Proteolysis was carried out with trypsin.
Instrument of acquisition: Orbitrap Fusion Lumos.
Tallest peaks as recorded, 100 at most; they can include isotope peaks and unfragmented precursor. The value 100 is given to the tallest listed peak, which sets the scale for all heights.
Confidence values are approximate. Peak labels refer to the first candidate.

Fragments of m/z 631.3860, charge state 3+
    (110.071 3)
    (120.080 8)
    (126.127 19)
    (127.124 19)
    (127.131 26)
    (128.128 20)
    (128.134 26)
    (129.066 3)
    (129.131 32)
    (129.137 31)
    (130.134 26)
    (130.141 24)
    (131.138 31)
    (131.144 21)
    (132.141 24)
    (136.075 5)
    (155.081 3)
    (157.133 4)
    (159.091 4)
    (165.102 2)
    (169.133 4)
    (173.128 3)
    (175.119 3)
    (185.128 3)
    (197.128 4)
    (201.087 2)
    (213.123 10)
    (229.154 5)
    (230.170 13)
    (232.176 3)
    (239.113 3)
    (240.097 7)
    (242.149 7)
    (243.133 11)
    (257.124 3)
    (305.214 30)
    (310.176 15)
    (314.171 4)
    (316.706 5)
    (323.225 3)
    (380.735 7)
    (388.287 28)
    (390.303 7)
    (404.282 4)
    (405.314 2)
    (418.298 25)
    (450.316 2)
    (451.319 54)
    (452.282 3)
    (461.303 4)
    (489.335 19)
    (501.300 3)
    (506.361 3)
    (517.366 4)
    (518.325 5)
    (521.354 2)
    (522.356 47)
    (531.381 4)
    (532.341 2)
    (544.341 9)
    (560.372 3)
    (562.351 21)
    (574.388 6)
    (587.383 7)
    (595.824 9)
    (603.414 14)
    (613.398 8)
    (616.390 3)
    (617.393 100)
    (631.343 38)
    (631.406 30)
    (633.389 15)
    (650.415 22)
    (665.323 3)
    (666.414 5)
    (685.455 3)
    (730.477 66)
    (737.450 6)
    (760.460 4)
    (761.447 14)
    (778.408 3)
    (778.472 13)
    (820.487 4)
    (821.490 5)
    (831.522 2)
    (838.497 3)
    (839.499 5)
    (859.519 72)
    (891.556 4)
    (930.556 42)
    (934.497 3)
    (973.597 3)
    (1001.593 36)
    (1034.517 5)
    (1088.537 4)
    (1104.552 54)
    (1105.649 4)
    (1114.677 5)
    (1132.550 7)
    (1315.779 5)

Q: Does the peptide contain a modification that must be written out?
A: Yes, namely a TMTpro tag on the N-terminus and a TMTpro tag on K12.

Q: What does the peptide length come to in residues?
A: Peptide length = 12 residues.

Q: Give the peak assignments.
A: 451.319: y1; 522.356: y2; 650.415: y3; 778.472: y4; 891.556: y5; 418.298: b1; 489.335: b2; 617.393: b3; 730.477: b4; 859.519: b5; 930.556: b6; 1001.593: b7; 1114.677: b8; 633.389: y3-17; 760.460: y4-18; 761.447: y4-17; 390.303: a1; 831.522: a5; 973.597: a7; 157.133: AL-28 internal; 185.128: AL internal; 201.087: EA internal; 242.149: QL internal; 243.133: LE internal; 257.124: QQ internal; 314.171: LEA internal; 305.214: whole tag; 126.127: reporter ion; 127.124: reporter ion; 127.131: reporter ion; 128.128: reporter ion; 128.134: reporter ion; 129.131: reporter ion; 129.137: reporter ion; 130.134: reporter ion; 130.141: reporter ion; 131.138: reporter ion; 131.144: reporter ion; 132.141: reporter ion

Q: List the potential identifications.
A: (+304.21)-LAQLEAALQQAK(+304.21) (almost certain)

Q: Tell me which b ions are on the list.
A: b1, b2, b3, b4, b5, b6, b7 and b8.

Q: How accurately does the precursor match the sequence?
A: Referenced to the computed m/z of 631.3869, the error is -1.4 ppm.

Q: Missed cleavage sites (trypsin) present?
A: No site was missed.

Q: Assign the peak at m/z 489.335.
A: The ion b2 accounts for m/z 489.335: the first 2 residues (LA), charge 1+.